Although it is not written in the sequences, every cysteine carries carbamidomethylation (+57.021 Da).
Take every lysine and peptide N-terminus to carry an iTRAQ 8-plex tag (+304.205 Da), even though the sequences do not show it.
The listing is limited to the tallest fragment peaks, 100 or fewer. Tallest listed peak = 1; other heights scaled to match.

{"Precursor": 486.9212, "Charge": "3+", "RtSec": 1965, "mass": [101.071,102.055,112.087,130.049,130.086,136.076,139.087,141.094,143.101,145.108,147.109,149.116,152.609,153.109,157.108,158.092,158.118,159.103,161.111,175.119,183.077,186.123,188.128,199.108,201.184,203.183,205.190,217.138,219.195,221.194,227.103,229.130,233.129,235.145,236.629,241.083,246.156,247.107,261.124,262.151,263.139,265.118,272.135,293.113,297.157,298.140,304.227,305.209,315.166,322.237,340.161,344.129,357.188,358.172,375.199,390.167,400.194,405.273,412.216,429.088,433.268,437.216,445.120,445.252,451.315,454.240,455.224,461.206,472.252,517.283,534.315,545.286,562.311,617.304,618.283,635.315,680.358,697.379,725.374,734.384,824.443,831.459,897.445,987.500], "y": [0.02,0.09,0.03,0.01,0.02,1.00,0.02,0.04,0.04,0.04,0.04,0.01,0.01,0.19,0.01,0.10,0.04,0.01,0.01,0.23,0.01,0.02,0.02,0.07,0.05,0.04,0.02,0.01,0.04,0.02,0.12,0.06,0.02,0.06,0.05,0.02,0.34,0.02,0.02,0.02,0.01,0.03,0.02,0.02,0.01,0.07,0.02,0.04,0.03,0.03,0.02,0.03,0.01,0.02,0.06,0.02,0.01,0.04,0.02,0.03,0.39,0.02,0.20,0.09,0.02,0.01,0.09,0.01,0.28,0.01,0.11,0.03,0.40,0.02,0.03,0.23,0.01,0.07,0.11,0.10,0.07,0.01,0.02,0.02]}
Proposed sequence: QEYVYPEAR (prob. 99%)
PTMs: only the fixed ones; Formula: C59[13C]7H99N16[15N]O20; Theoretical neutral mass: 1457.7457 Da; Intensity explained: 77%; Bond coverage: 8 of 8; Order not shown by the fragments: none
Interpreted peaks: 136.08 is immonium Y | 562.31 is b2 | 433.27 is b1 | 246.16 is y2 | 472.25 is y4 | 175.12 is y1 | 635.32 is y5 | 227.10 is internal PE | 725.37 is b3 | 534.32 is a2 | 734.38 is y6 | 158.09 is y1-NH3 | 102.06 is immonium E | 455.22 is y4-NH3 | 199.11 is internal PE-CO | 824.44 is b4 | 298.14 is internal PEA | 697.38 is a3 | 229.13 is y2-NH3 | 235.15 is internal YV-CO | 375.20 is y3 | 236.63 is y4++ | 305.21 is tag ion | 405.27 is a1 | 618.28 is y5-NH3 | 112.09 is immonium R-NH3 | 545.29 is b2-NH3 | 265.12 is internal EY-CO | 233.13 is internal YP-CO | 390.17 is internal YPE | 261.12 is internal YP | 897.45 is y7 | 987.50 is b5 | 101.07 is immonium Q | 617.30 is y5-H2O | 358.17 is y3-NH3 | 293.11 is internal EY | 357.19 is y3-H2O | 263.14 is internal YV | 461.21 is internal YPEA | 157.11 is y1-H2O | 454.24 is y4-H2O

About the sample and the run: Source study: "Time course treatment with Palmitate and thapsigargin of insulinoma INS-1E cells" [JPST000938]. Sampled organism(s): Rattus rattus. Sample conditions: material: INS-1E insulinoma cells; strain: INS-1E. Proteins were subjected to digestion with trypsin. Spectra were acquired by HCD fragmentation; the instrument was LTQ Orbitrap Velos.